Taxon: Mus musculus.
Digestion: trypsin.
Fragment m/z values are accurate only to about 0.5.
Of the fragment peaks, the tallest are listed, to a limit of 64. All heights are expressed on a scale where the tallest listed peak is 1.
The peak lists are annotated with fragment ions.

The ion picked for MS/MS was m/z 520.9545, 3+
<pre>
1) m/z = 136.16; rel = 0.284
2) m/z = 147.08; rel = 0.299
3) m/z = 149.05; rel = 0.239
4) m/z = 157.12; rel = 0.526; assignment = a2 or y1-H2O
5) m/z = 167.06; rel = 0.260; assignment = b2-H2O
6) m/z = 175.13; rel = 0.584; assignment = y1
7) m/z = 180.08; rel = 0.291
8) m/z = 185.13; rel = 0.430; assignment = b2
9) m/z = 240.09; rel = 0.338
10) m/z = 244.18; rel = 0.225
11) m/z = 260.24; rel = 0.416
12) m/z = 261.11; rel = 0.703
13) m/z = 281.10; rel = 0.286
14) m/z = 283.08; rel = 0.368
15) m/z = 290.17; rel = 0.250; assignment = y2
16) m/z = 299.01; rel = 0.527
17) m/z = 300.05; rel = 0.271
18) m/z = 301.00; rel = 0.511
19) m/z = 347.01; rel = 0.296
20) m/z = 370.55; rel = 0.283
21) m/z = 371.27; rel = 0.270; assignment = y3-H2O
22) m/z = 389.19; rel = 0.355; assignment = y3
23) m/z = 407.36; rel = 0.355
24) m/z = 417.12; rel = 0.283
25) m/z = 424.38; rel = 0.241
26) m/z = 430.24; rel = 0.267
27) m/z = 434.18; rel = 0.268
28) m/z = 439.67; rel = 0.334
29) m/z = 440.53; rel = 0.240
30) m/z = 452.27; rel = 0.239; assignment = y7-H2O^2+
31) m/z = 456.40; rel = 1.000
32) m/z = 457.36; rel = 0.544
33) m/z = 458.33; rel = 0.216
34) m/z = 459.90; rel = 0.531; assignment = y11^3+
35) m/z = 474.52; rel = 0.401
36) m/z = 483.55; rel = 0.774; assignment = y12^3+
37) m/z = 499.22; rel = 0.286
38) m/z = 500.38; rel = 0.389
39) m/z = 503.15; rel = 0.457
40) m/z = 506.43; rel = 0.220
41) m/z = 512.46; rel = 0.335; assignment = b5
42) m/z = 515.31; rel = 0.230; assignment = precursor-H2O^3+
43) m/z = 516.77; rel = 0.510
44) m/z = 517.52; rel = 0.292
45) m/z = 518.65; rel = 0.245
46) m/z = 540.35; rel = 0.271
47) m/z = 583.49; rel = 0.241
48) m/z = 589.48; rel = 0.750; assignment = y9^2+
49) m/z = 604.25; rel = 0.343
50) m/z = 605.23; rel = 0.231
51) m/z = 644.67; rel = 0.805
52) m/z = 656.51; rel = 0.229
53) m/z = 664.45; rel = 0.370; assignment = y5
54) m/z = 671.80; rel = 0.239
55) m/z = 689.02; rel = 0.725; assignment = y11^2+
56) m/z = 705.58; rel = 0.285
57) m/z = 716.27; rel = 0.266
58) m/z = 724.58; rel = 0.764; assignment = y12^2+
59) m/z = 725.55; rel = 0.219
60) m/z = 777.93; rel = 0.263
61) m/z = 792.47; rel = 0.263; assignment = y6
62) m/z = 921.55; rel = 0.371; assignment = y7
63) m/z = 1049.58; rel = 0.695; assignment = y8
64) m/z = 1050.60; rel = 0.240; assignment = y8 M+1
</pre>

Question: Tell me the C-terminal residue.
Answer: Arginine, i.e. R.

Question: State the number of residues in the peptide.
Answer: 13 residues in total.

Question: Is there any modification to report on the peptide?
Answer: No reportable modification.

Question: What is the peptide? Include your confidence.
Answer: IAAQKQEQFKVDR (secure)

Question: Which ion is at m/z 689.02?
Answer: The ion observed at m/z 689.02 is y11^2+. It represents the last 11 residues (AQKQEQFKVDR), charge 2+.

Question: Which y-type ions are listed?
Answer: y1, y2, y3, y5, y6, y7, y8, y9, y11 and y12.

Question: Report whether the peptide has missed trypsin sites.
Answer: n = 2; after K5 and K10.

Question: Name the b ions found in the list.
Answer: b2 and b5.